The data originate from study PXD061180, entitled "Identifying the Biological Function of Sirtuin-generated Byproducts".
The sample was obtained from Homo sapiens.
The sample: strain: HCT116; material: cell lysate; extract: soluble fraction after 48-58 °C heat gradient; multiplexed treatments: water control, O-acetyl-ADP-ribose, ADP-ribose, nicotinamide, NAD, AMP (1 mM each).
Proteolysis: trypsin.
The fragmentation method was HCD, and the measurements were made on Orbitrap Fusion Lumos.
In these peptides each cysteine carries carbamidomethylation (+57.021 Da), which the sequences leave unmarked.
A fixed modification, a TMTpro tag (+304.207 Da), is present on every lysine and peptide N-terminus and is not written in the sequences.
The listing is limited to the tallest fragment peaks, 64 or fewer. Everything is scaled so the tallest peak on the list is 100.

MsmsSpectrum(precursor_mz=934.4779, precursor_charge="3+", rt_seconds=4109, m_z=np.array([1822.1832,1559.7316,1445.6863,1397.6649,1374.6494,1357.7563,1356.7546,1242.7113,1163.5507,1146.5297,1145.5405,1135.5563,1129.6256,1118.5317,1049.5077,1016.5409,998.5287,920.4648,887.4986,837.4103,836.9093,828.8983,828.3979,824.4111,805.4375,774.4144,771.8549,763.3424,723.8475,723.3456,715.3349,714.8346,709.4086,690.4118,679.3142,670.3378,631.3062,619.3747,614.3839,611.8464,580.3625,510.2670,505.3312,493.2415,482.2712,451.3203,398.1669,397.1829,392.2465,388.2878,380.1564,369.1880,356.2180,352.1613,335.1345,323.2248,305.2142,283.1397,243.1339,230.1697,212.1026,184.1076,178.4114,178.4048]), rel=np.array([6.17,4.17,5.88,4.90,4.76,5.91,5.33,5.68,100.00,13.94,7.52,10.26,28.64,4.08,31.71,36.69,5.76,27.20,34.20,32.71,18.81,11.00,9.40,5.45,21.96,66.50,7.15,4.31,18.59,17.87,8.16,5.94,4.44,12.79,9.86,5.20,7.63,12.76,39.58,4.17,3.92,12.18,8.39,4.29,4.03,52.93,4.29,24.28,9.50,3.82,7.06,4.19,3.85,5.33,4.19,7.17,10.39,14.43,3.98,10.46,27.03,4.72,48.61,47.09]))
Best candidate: SLNADDENPNANLLEICYK (prob. 99%)
Modifications: only the fixed ones; Formula: C108[13C]14H195N27[15N]4O41S; Mass error: -2.8 ppm; Intensity explained: 66%; Bonds covered: 17 of 18; From protein: Serine/threonine-protein phosphatase 6 regulatory subunit 1 (PPP6R1, Q9UPN7); Position in protein: 596-614; Observed mass: 2800.412 Da
Fragment assignments: 184.1076 NP-CO internal, 212.1026 NP internal, 243.1339 LE internal, 283.1397 PNA internal, 305.2142 whole tag, 356.2180 LLE internal, 392.2465 b1, 397.1829 NPNA internal, 451.3203 y1, 505.3312 b2, 510.2670 PNANL internal, 614.3839 y2, 619.3747 b3, 690.4118 b4, 774.4144 y3, 805.4375 b5, 887.4986 y4, 920.4648 b6, 998.5287 y5-H2O, 1016.5409 y5, 1049.5077 b7, 1129.6256 y6, 1135.5563 a8, 1145.5405 b8-H2O, 1146.5297 b8-NH3, 1163.5507 b8, 1242.7113 y7, 1356.7546 y8, 1357.7563 y8 13C, 1374.6494 b10, 1445.6863 b11, 1559.7316 b12